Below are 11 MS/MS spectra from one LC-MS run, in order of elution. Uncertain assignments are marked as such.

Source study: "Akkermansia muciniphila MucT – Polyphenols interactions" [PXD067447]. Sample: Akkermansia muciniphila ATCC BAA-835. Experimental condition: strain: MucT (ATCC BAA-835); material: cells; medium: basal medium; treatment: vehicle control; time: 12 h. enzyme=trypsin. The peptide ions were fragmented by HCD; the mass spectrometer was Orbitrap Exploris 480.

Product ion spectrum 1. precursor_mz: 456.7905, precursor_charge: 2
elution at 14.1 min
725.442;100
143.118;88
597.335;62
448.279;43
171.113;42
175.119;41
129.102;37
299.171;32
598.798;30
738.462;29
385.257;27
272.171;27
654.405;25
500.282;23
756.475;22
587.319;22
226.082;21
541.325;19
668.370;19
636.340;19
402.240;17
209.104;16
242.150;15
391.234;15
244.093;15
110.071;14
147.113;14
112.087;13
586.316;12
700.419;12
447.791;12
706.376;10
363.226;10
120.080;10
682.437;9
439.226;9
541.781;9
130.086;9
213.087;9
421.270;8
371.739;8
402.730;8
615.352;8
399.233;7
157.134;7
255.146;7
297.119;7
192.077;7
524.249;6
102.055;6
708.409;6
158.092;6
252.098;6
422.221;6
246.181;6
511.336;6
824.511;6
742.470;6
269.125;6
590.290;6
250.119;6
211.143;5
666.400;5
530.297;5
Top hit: AVAIRLNR [0.99]
Assigned peaks:
mz,ion
175.119,y1
402.240,y3
742.470,y6
371.739,y6²⁺
421.270,y7²⁺
171.113,b2
242.150,b3
511.336,b5
738.462,b7
158.092,y1-NH3
541.325,y4-NH3
654.405,y5-NH3
725.442,y6-NH3
363.226,y6-NH3²⁺
824.511,y7-NH3
143.118,a2
447.791,precursor-H2O²⁺
448.279,precursor-NH3²⁺
112.087,Imm-R-NH3

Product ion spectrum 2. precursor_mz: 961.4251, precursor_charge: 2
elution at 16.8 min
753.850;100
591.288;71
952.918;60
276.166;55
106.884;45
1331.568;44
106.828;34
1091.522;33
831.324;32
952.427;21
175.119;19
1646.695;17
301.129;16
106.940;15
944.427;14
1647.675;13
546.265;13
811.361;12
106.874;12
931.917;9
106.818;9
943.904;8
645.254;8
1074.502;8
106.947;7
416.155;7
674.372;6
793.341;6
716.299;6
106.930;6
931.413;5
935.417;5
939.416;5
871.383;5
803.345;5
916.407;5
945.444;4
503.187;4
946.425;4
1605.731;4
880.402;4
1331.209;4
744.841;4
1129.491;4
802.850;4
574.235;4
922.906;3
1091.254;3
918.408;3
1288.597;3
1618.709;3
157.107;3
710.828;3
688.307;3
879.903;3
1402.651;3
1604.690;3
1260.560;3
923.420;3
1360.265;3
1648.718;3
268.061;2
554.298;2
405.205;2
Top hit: YHDSAAADAARSDWETR [0.99]
Assigned peaks:
mz,ion
175.119,y1
276.166,y2
405.205,y3
591.288,y4
793.341,y6
1091.522,y9
546.265,y9²⁺
753.850,y14²⁺
811.361,y15²⁺
879.903,y16²⁺
301.129,b2
416.155,b3
503.187,b4
645.254,b6
716.299,b7
831.324,b8
1129.491,b11
1331.568,b13
1646.695,b15
157.107,y1-H2O
688.307,y5-H2O
1074.502,y9-NH3
1260.560,y11-NH3
1402.651,y13-NH3
744.841,y14-H2O²⁺
1604.690,y15-NH3
802.850,y15-NH3²⁺
871.383,y16-NH3²⁺
952.427,precursor-H2O²⁺
952.918,precursor-NH3²⁺
803.345,y15-NH3²⁺ isotope
880.402,y16²⁺ isotope

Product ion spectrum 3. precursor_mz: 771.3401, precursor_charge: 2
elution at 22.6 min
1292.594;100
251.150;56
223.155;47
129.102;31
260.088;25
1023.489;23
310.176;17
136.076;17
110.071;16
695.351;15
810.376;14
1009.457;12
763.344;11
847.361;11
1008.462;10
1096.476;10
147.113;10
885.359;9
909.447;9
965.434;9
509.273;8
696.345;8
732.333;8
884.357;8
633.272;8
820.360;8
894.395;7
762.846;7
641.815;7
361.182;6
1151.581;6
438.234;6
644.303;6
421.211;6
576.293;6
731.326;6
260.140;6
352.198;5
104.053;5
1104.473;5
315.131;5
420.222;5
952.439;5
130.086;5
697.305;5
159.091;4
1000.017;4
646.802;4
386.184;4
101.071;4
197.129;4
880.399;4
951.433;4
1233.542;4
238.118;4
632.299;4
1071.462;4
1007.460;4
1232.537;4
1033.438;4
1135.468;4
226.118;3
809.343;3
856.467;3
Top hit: SGDMKNVDWAQYQ [0.90]
Assigned peaks:
mz,ion
260.088,b3
732.333,b7
847.361,b8
1033.438,b9
1104.473,b10
1232.537,b11
101.071,Imm-Q
104.053,Imm-M
136.076,Imm-Y
159.091,Imm-W
1233.542,b11 isotope
Looks chimeric with: TLHPDNMAAGPASYGMTDTM[Oxidation]GR (3+), giving b3 352.198, b8 880.399, y8 884.357, b9 951.433, b10 1008.462

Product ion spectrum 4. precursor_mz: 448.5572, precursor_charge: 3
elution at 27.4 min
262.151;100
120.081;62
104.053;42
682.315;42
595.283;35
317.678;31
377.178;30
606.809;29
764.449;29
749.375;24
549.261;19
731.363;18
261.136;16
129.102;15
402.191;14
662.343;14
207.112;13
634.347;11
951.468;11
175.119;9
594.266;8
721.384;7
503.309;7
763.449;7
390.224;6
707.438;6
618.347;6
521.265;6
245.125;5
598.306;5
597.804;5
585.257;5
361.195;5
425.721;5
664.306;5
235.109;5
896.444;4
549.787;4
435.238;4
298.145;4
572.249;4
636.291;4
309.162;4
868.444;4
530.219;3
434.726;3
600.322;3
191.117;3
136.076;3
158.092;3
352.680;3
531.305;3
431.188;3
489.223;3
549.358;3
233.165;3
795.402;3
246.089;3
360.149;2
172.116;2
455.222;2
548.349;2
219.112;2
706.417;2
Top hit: MNRFLSFADSR [0.99]
Assigned peaks:
mz,ion
175.119,y1
262.151,y2
377.178,y3
595.283,y5
298.145,y5²⁺
682.315,y6
795.402,y7
549.787,y9²⁺
606.809,y10²⁺
246.089,b2
402.191,b3
549.261,b4
662.343,b5
749.375,b6
896.444,b7
158.092,y1-NH3
245.125,y2-NH3
360.149,y3-NH3
431.188,y4-NH3
664.306,y6-H2O
597.804,y10-H2O²⁺
731.363,b6-H2O
521.265,a4
634.347,a5
721.384,a6
868.444,a7
191.117,FA-CO internal
207.112,SF-CO internal
219.112,FA internal
235.109,SF internal
531.305,NRFL internal
104.053,Imm-M
120.081,Imm-F
598.306,y10-H2O²⁺ isotope

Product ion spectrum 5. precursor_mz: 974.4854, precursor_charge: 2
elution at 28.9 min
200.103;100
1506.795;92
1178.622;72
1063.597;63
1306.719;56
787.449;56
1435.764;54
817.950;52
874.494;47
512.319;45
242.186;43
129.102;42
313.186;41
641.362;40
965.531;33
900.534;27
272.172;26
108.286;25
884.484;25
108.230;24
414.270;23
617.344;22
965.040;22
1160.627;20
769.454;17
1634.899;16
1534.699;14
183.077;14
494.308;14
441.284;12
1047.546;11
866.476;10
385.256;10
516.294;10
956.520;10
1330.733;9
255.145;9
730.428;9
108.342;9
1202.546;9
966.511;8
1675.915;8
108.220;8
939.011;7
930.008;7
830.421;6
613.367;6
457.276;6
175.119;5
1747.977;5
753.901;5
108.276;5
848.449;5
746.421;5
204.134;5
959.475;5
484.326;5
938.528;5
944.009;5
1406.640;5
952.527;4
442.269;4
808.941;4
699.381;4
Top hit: RGDASVLMEQDGFQPLGK [0.90]
Assigned peaks:
mz,ion
204.134,y2
414.270,y4
746.421,y7
699.381,b7
830.421,b8
959.475,b9
1202.546,b11
1406.640,b13
1534.699,b14
129.102,y1-H2O
Looks chimeric with: AQLKAEKDYIGLTMLPR (2+), giving y1 175.119, b2 200.103, y2 272.172, b3 313.186, y3 385.256, b4 441.284, b5 512.319, y4 516.294, y5 617.344, b6 641.362, y6 730.428, b7 769.454, y7 787.449, b8 884.484, y8 900.534, b9 1047.546, y9 1063.597, b10 1160.627, y10 1178.622, y11 1306.719, b12 1330.733, y12 1435.764, y13 1506.795, y14 1634.899, b15 1675.915, y15 1747.977

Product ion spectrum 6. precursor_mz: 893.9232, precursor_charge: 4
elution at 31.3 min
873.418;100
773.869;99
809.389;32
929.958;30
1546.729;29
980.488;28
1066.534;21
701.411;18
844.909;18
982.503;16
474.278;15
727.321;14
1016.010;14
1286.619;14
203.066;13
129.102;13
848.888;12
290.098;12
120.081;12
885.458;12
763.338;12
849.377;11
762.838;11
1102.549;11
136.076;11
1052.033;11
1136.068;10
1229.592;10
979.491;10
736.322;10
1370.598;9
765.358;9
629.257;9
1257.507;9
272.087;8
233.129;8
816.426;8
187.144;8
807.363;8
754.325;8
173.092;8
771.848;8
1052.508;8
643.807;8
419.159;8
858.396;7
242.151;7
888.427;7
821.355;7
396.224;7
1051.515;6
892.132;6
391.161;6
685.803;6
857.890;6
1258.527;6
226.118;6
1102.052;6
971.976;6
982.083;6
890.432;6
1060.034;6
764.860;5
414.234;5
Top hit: SDSFSYNGRNELTAATLGAAPYGYSYDNIGNRK [0.99]
Assigned peaks:
mz,ion
474.278,y4
701.411,y6
816.426,y7
979.491,y8
1066.534,y9
1229.592,y10
1286.619,y11
643.807,y11²⁺
1546.729,y13
773.869,y13²⁺
809.389,y14²⁺
844.909,y15²⁺
873.418,y16²⁺
929.958,y17²⁺
980.488,y18²⁺
1016.010,y19²⁺
1051.515,y20²⁺
1102.052,y21²⁺
203.066,b2
290.098,b3
1257.507,b11
629.257,b11²⁺
1370.598,b12
685.803,b12²⁺
736.322,b13²⁺
771.848,b14²⁺
807.363,b15²⁺
857.890,b16²⁺
129.102,y1-H2O
764.860,y13-H2O²⁺
765.358,y13-NH3²⁺
971.976,y18-NH3²⁺
272.087,b3-H2O
419.159,b4-H2O
727.321,b13-H2O²⁺
762.838,b14-H2O²⁺
763.338,b14-NH3²⁺
848.888,b16-H2O²⁺
849.377,b16-NH3²⁺
173.092,TA internal
242.151,LGA internal
120.081,Imm-F
136.076,Imm-Y
858.396,b16²⁺ isotope
1102.549,y21²⁺ isotope

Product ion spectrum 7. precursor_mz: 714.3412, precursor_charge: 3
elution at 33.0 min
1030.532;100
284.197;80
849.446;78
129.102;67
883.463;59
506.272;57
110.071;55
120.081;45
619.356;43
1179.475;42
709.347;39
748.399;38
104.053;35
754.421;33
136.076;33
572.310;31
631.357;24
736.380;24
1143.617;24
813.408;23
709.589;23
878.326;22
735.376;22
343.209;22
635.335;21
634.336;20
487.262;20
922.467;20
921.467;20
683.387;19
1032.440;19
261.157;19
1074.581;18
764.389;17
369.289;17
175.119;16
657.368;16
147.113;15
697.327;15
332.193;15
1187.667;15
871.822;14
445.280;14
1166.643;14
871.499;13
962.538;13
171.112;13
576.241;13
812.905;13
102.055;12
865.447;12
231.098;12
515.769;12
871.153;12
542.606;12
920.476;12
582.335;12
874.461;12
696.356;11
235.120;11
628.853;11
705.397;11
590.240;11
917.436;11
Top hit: YMETHESPGFITELYAPR [0.99]
Assigned peaks:
mz,ion
175.119,y1
343.209,y3
506.272,y4
619.356,y5
748.399,y6
849.446,y7
962.538,y8
878.326,b7
1179.475,b10
590.240,b10²⁺
102.055,Imm-E
104.053,Imm-M
110.071,Imm-H
120.081,Imm-F
136.076,Imm-Y
Looks chimeric with: LGLLFEATHLANK (2+), giving y1 147.113, b2 171.112, y2 261.157, b3 284.197, y3 332.193, y4 445.280, y5 582.335, y6 683.387, y7 754.421, y8 883.463, y9 1030.532, y10 1143.617

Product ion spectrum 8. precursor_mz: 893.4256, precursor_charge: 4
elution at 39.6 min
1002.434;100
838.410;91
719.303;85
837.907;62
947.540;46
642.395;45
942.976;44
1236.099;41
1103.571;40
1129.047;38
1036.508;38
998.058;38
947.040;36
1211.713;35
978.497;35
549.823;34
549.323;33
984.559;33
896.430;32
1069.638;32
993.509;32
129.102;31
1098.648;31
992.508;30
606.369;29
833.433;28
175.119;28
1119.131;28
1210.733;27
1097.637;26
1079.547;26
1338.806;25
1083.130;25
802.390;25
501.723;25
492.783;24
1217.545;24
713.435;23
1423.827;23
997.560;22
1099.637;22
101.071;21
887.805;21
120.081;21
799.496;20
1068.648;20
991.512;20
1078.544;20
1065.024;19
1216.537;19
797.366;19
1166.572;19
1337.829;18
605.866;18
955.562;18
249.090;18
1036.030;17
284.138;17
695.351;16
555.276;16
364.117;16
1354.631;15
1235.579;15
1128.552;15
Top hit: RDGYGTFVPCLHTVGAPLADGQVDVPWPCNEEK [0.90]
Assigned peaks:
mz,ion
719.303,y6
1002.434,y8
501.723,y8²⁺
1216.537,y10
797.366,b7
896.430,b8
802.390,b15²⁺
837.907,b16²⁺
942.976,b18²⁺
978.497,b19²⁺
1128.552,b22²⁺
129.102,y1-H2O
101.071,Imm-Q
120.081,Imm-F
838.410,b16²⁺ isotope
1129.047,b22²⁺ isotope
1217.545,y10 isotope

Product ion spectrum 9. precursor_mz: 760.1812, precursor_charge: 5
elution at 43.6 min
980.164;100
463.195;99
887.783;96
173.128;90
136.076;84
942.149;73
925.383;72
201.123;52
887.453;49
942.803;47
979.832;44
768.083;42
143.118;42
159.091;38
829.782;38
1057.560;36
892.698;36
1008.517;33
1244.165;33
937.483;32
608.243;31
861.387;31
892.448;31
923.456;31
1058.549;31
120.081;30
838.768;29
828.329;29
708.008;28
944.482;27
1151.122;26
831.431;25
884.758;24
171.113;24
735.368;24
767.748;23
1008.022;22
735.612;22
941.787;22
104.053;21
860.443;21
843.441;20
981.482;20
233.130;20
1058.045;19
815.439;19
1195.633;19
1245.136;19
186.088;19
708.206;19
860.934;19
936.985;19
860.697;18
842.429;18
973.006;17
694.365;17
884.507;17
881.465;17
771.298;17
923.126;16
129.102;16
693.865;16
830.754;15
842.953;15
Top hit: TVANPPLIFNVNWFRKDKNGNFIWPGYGDNM[Oxidation]R [0.60]
Assigned peaks:
mz,ion
608.243,y5
828.329,y7
925.383,y8
463.195,y8²⁺
201.123,b2
861.387,y8-CH4SO
173.128,a2
104.053,Imm-M
120.081,Imm-F
136.076,Imm-Y
159.091,Imm-W

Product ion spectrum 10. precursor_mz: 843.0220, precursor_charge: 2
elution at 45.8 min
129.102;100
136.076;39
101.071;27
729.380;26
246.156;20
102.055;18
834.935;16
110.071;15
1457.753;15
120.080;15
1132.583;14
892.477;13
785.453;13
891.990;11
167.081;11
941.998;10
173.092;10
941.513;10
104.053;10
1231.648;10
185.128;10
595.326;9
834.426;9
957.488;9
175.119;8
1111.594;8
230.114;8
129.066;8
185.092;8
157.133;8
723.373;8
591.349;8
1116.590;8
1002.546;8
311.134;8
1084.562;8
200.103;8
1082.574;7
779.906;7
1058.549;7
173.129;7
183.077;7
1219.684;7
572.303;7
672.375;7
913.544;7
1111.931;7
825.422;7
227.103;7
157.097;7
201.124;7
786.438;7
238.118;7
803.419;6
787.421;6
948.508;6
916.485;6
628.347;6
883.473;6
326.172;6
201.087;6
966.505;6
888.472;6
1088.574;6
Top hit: KSTLKTLKLLADPTR [0.90]
Assigned peaks:
mz,ion
175.119,y1
672.375,y6
785.453,y7
913.544,y8

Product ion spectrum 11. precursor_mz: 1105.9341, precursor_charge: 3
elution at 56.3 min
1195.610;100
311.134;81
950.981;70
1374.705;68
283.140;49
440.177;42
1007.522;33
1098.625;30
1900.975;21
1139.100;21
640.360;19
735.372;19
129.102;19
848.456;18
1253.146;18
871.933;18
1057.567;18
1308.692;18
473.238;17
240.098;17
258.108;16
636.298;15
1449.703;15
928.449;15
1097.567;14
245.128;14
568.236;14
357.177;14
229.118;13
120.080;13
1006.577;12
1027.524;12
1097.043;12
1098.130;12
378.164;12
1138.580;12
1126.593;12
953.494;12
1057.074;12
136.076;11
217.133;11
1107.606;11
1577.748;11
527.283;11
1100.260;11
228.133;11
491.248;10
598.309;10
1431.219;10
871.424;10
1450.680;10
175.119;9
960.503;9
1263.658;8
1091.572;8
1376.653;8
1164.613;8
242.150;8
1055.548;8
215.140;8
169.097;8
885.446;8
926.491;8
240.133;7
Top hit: IQDIGLPVAVVTTSGTAAAELLPAVVEAYYQR [0.90]
Assigned peaks:
mz,ion
175.119,y1
928.449,y7
1027.524,y8
1195.610,y10
598.309,y10²⁺
1308.692,y11
1055.548,y20²⁺
242.150,b2
357.177,b3
527.283,b5
640.360,b6
1097.567,y21-NH3²⁺
1100.260,precursor-NH3³⁺
136.076,Imm-Y